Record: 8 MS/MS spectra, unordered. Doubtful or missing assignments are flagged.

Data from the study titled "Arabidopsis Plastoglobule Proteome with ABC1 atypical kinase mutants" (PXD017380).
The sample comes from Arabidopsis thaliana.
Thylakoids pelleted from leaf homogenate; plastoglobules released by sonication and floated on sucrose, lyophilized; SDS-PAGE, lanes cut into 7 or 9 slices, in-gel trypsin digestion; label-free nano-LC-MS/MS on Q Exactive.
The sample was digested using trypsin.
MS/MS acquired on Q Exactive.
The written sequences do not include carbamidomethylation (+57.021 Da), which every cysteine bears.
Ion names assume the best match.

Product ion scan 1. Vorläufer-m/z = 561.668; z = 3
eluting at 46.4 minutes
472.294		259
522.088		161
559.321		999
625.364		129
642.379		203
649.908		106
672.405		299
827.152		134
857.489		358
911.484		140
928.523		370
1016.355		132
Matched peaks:
ion	m/z
y4	472.29
y5	559.32
y6	672.41
y8	857.49
y9	928.52
b6	642.38
y9-NH3	911.48
b6-NH3	625.36
Possible identities: {"TTLLNVLAGQLSLSPR": 0.90}
Calculated mass: 1681.9727 Da
Stretches of unproven order: T1-V6, G9-Q10, L13-R16

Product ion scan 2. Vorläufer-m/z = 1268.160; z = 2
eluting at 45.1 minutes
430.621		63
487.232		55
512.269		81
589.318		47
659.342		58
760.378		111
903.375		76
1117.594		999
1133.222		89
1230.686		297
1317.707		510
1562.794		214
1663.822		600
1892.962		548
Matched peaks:
ion	m/z
y7	659.34
y8	760.38
y11	1117.59
y12	1230.69
y13	1317.71
y15	1562.79
y16	1663.82
y18	1892.96
b5-H2O	512.27
Possible identities: {"IELSSLTQTNMSLPFITATADGPK": 0.90}
Calculated mass: 2534.2938 Da
Stretches of unproven order: I1-L6, T7-Q8, N10-M11, P14-I16, A18-K24

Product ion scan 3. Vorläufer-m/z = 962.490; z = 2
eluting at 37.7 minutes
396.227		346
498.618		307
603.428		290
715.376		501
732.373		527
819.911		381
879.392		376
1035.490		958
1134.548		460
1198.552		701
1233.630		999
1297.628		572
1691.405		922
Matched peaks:
ion	m/z
y6	732.37
y7	879.39
y9	1035.49
y10	1198.55
y11	1297.63
y10-CH4SO	1134.55
y11-CH4SO	1233.63
Possible identities: {"AGVNVSVVYGVM[Oxidation]PPEAYR": 0.90}
Calculated mass: 1922.9560 Da
Stretches of unproven order: A1-V7, G10-V11, P13-R18

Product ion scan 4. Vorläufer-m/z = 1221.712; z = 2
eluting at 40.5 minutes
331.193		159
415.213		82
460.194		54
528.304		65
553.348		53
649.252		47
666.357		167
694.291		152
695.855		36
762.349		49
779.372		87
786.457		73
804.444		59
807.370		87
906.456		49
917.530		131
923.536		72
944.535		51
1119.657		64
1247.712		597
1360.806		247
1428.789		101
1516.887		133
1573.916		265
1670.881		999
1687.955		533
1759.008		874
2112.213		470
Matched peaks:
ion	m/z
y3	331.19
y7	786.46
y8	923.54
y11	1247.71
y12	1360.81
y14	1516.89
y15	1573.92
y16	1687.96
y17	1759.01
b21	2112.21
Possible identities: {"LLGSVTIANGGVLPNIHQTLLPSK": 0.90}
Calculated mass: 2441.4006 Da
Stretches of unproven order: L1-I7, G11-V12, P14-I16, Q18-L21, P22-K24

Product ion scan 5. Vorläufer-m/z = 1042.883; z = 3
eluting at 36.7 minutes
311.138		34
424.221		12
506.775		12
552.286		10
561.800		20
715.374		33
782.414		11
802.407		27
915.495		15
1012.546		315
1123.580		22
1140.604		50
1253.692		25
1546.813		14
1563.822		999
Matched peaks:
ion	m/z
b14	1563.82
b14++	782.41
y14-NH3	1546.81
Possible identities: {"QFSAEEISSMVLIKM[Oxidation]REIAEAFLGSPVK": 0.50, "QFSAEEISSM[Oxidation]VLIKMREIAEAFLGSPVK": 0.10, "other": 0.40}

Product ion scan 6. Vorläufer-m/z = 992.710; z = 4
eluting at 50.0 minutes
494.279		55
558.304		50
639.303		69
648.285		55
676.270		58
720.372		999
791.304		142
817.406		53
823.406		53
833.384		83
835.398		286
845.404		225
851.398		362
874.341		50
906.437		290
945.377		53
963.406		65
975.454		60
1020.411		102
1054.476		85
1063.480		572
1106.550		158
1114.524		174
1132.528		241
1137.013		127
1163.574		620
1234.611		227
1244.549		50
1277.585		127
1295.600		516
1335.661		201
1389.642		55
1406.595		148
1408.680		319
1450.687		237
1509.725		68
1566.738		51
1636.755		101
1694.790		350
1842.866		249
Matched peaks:
ion	m/z
y4	494.28
y6	720.37
y7	835.40
y8	906.44
y10	1106.55
y11	1163.57
y12	1234.61
y13	1335.66
y14	1450.69
y15	1636.76
y20++	1063.48
y21++	1137.01
b8	851.40
b11	1132.53
b12	1295.60
b13	1408.68
b14	1509.73
b15	1566.74
b17	1842.87
y9-H2O	975.45
y20-H2O++	1054.48
b8-H2O	833.38
b11-H2O	1114.52
b12-H2O	1277.59
a8	823.41
int(PGDYGW)	676.27
Possible identities: {"YLGPFSGEPPSYLTGEFPGDYGWDTAGLSADPETFAR": 0.99}
Calculated mass: 3966.7901 Da
Stretches of unproven order: Y1-E8, P9-S11, P18-G22, L28-S29, P32-E33, T34-R37

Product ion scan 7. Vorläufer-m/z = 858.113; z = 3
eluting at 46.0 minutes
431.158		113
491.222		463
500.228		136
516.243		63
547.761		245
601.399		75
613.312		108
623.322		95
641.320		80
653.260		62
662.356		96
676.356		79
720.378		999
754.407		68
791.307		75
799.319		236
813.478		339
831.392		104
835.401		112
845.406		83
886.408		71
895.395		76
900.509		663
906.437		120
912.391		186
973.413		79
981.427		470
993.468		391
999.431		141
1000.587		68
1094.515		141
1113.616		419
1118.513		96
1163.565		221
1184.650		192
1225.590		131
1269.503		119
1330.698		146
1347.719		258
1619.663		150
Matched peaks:
ion	m/z
y5	601.40
y7	813.48
y8	900.51
y10	1113.62
y11	1184.65
y12	1347.72
b7	799.32
b8	912.39
b9	999.43
b11	1225.59
y12-NH3	1330.70
b6-H2O	653.26
b8-NH3	895.40
b9-H2O	981.43
b10-H2O	1094.52
Possible identities: {"NPEDNTQISLLYANVSPDDILLK": 0.90}
Calculated mass: 2571.3068 Da
Protein: NADH-cytochrome b5 reductase-like protein (CBR2, P83291)
Stretches of unproven order: N1-Q7, N14-V15, P17-D18, D19-K23

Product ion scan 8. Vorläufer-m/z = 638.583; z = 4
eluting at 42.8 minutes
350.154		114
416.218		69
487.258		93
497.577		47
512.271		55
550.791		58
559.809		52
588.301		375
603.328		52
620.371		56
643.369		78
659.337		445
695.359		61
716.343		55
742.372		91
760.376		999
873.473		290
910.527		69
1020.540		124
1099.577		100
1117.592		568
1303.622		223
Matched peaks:
ion	m/z
y4	416.22
y5	487.26
y6	588.30
y7	659.34
y9	873.47
y10	1020.54
y11	1117.59
b6	643.37
y8-H2O	742.37
y11-H2O	1099.58
y11-NH3++	550.79
b5-H2O	512.27
b12-H2O	1303.62
Possible identities: {"IELSSLTQTNM[Oxidation]SLPFITATADGPK": 0.90}
Calculated mass: 2550.2887 Da
Stretches of unproven order: I1-L6, T7-L13, I16-T17, D21-K24